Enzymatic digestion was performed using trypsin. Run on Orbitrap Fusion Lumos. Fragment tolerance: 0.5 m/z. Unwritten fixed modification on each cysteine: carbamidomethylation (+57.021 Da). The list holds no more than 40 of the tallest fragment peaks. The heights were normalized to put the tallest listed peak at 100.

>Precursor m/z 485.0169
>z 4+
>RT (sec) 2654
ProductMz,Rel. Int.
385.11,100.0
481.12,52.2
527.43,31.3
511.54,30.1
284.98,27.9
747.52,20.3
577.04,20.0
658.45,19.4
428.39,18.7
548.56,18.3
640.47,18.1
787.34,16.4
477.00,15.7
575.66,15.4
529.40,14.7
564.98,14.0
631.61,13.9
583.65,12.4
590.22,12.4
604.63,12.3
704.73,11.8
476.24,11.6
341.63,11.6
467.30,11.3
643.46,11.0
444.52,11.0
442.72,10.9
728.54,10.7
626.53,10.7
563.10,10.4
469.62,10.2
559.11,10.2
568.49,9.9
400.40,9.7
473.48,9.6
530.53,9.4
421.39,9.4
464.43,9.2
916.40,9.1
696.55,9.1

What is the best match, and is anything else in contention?
ERAATEEEHLKAQLLAK - confident, 99%

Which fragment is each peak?
  527.43 b9++
  511.54 y9++
  747.52 b13++
  658.45 b6
  428.39 b4
  640.47 y11++ or b6-H2O
  787.34 b7
  529.40 b5
  341.63 y9+++
  643.46 y6
  444.52 y4
  626.53 y6-NH3
  916.40 b8

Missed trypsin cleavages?
Yes: after R2 and K11 (2 in all).